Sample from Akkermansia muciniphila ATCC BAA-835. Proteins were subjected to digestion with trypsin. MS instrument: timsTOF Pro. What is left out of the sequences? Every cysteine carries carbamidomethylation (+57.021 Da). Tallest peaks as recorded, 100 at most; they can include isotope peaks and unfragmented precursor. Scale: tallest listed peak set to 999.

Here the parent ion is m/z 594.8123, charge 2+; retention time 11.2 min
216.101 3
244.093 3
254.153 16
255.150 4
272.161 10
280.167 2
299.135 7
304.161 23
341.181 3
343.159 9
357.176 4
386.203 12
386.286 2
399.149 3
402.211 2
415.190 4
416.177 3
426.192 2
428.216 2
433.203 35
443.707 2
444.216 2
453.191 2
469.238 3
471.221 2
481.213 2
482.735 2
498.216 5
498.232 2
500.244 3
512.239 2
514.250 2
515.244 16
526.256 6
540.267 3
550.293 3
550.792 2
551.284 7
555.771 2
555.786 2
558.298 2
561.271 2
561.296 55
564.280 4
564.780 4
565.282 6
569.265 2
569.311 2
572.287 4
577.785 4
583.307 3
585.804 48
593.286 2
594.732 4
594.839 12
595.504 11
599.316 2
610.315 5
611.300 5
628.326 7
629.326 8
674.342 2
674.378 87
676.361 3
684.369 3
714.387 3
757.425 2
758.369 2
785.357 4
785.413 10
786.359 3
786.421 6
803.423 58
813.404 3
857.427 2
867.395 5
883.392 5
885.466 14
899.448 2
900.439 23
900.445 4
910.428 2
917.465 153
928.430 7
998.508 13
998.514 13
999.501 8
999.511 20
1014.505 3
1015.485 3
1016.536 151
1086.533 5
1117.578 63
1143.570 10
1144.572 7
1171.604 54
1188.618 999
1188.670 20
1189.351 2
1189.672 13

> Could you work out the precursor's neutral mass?
Using (m/z − 1.00728) × 2, the mass is 1187.610 Da.

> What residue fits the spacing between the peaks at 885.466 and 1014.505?
Gap 129.039: glutamate (E), residue mass 129.043.

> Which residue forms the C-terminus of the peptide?
R, that is, arginine.

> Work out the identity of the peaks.
ion	m/z
y2 +ER	304.16
y3 +E	433.20
y4 +K	561.30
y5 +L	674.38
y6 +E	803.42
y6^2	402.21
y7 +N	917.47
y8 +V	1016.54
y9 +T	1117.58
b3 +ATV	272.16
b4 +N	386.20
b5 +E	515.24
b6 +L	628.33
b8 +KE	885.47
b9 +E	1014.51
y3-H2O	415.19
y3-NH3	416.18
y6-H2O	785.41
y7-H2O	899.45
y7-NH3	900.44
y8-H2O	998.51
y8-NH3	999.51
y9-H2O^2	550.29
b3-H2O	254.15
b5-NH3	498.22
b6-H2O	610.32
b6-NH3	611.30
p-H2O^2	585.80
p	1188.62
NE internal	244.09
VNE internal	343.16
NEL internal	357.18
y9-H2O^2 isotope	550.79
y6-H2O isotope	786.42

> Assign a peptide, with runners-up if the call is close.
ATVNELKEER
Match confidence: 99%

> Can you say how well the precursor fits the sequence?
m/z calculated: 594.8146. Resulting error: -3.8 ppm.

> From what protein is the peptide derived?
Malate dehydrogenase (mdh, B2UKY5), residues 311 to 320.